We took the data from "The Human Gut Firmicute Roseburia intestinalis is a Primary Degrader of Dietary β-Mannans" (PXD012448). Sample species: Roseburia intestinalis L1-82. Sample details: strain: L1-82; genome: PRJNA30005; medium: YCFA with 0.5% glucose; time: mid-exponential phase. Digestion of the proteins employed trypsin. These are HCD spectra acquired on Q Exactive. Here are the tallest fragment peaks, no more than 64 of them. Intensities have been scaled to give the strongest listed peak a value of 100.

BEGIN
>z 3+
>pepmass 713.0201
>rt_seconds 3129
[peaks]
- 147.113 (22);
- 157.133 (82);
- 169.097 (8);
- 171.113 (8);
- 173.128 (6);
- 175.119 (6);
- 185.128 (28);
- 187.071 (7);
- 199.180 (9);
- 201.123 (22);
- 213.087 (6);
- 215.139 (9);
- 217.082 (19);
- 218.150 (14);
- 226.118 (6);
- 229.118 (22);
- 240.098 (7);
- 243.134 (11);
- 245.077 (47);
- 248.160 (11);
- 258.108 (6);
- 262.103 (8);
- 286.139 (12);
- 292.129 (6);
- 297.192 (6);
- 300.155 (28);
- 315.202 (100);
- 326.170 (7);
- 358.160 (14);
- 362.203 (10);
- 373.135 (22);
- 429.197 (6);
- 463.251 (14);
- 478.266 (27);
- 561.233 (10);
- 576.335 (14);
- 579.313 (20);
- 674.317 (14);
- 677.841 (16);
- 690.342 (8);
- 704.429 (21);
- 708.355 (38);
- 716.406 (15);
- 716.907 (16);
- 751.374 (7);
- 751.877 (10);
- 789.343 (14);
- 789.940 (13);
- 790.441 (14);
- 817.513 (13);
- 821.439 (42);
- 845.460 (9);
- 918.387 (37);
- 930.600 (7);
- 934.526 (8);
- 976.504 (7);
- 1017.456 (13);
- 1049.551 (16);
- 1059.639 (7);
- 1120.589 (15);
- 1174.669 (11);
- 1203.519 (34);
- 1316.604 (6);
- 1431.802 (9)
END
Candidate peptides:
#1 DKGMEIDEVADILETYPAK	99%
Modifications: none; Chemical formula: C93H149N21O34S; Calculated mass: 2136.0297 Da; Mass error: +4.1 ppm; Matched intensity: 61%; Order taken from the database: D1-E5
Assignments: [(147.113, "y1 +K"), (218.150, "y2 +A"), (315.202, "y3 +P"), (478.266, "y4 +Y"), (579.313, "y5 +T"), (708.355, "y6 +E"), (821.439, "y7 +L"), (934.526, "y8 +I"), (1049.551, "y9 +D"), (1120.589, "y10 +A"), (561.233, "b5"), (674.317, "b6 +I"), (789.343, "b7 +D"), (918.387, "b8 +E"), (1017.456, "b9 +V"), (1203.519, "b11 +AD"), (1316.604, "b12 +I"), (201.123, "y2-NH3"), (297.192, "y3-H2O"), (690.342, "y6-H2O"), (226.118, "b2-H2O"), (169.097, "int PA"), (171.113, "int VA"), (187.071, "int AD"), (215.139, "int EI-CO"), (217.082, "int DE-CO"), (229.118, "int ID"), (243.134, "int EI"), (245.077, "int DE"), (286.139, "int VAD"), (300.155, "int EVA"), (358.160, "int EID")]